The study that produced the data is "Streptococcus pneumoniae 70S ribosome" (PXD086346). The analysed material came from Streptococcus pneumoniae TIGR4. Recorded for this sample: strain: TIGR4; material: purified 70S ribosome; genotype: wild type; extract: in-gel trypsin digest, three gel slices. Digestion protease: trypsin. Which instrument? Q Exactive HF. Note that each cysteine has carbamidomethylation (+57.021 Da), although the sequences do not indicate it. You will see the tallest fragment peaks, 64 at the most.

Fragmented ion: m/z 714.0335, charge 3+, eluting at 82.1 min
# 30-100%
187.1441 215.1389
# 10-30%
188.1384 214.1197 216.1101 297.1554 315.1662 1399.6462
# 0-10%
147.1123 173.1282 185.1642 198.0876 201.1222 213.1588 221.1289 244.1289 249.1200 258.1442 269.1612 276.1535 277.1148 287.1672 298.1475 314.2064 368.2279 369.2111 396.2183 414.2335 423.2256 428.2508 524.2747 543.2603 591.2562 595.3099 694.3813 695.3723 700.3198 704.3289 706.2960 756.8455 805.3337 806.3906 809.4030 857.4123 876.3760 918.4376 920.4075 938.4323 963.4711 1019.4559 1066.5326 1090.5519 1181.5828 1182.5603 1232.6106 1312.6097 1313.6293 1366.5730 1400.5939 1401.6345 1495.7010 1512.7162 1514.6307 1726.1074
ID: TLVNTVLSMDKEDVATFEK
Assignment confidence: 99%
Mods: none
Elemental formula: C93H154N22O33S
Calculated monoisotopic mass: 2139.0769 Da
Matched intensity: 74%
Backbone bonds with an ion: 17 of 18
Protein: PTS system mannose-specific EIIAB component (manL, A0A0H2UN99)
Residues: 283-301
Organism: Streptococcus pneumoniae
Fragment ions: 147.1123: y1, 173.1282: int TV-CO, 185.1642: int LV-CO, 187.1441: a2, 201.1222: int TV, 213.1588: int LV, 214.1197: int VN, 215.1389: b2, 244.1289: int DK, 258.1442: y2-H2O, 276.1535: y2, 297.1554: int VNT-H2O, 314.2064: b3, 315.1662: int VNT, 414.2335: int VNTV, 423.2256: y3, 428.2508: b4, 524.2747: y4, 595.3099: y5, 694.3813: y6, 700.3198: y12^2, 806.3906: y14^2, 809.4030: y7, 938.4323: y8, 963.4711: y17^2, 1066.5326: y9, 1181.5828: y10, 1312.6097: y11, 1399.6462: y12, 1495.7010: y13-NH3, 1512.7162: y13